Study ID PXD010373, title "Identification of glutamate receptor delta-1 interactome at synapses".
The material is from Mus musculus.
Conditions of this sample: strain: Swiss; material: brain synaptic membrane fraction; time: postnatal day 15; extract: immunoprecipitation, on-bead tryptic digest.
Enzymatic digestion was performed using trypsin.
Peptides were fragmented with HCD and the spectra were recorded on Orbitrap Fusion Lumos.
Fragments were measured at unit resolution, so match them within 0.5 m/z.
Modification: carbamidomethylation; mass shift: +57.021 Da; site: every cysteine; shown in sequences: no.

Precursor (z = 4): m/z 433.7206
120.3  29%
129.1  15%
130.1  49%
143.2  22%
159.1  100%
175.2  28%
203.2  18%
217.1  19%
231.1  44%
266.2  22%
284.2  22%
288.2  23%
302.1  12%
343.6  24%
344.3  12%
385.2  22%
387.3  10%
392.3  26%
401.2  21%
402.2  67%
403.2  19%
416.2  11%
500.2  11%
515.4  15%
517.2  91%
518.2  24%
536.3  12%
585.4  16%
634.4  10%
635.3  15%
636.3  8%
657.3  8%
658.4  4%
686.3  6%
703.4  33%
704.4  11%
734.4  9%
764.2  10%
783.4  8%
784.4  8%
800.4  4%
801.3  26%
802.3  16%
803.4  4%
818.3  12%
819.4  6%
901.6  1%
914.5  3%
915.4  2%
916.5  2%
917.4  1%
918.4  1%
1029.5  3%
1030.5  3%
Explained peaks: 175.2 (y1) | 288.2 (y2) | 402.2 (y3) | 517.2 (y4) | 703.4 (y5) | 818.3 (y6) | 266.2 (b2) | 657.3 (b5) | 401.2 (b7++) | 914.5 (b8) | 1029.5 (b9) | 515.4 (b9++) | 385.2 (y3-NH3) | 500.2 (y4-NH3) | 686.3 (y5-NH3) | 800.4 (y6-H2O) | 783.4 (b7-H2O) | 392.3 (b7-H2O++) | 801.3 (b7 or y6-NH3) | 159.1 (imm. W) | 403.2 (y3 M+1) | 518.2 (y4 M+1) | 658.4 (b5 M+1) | 704.4 (y5 M+1) | 819.4 (y6 M+1) | 915.4 (b8 M+1)
Call: KHPFFSGIDWDNIR
How sure: almost certain
Modifications: none; Elemental formula: C81H114N22O21; Calculated mass: 1730.8529 Da; Precursor mass error: +0.2 ppm; Intensity explained: 60%; Backbone bonds with an ion: 9 of 13; Organism: Mus musculus; Measured neutral mass: 1730.853 Da